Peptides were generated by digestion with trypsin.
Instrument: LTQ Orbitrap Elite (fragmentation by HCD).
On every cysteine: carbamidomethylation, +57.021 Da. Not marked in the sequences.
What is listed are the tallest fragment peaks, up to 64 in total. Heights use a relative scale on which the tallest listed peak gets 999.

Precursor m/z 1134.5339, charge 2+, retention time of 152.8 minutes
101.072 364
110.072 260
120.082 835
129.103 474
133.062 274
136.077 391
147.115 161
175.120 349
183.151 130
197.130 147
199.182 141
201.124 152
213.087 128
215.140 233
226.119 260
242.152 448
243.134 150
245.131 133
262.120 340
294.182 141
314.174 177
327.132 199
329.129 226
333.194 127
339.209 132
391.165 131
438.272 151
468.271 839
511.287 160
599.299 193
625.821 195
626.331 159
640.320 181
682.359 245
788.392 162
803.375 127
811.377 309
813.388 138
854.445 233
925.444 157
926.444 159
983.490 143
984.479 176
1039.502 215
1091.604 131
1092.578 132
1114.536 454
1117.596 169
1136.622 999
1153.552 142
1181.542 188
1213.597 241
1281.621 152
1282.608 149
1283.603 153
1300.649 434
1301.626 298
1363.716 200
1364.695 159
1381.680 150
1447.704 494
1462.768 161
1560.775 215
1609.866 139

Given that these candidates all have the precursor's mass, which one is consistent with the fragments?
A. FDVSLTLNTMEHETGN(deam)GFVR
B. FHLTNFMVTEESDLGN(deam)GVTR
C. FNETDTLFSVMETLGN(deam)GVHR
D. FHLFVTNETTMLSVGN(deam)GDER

Choice C, FNETDTLFSVMETLGN(deam)GVHR. Totals of matched b and y ions: 2 for A, 1 for B, 12 for C and 2 for D.

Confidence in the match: 0.99
Identified fragments: [(175.120, "y1"), (468.271, "y4"), (640.320, "y6"), (854.445, "y8"), (983.490, "y9"), (1114.536, "y10"), (1213.597, "y11"), (1300.649, "y12"), (1447.704, "y13"), (1560.775, "y14"), (262.120, "b2"), (391.165, "b3"), (1282.608, "y12-H2O"), (1283.603, "y12-NH3"), (110.072, "imm H"), (120.082, "imm F")]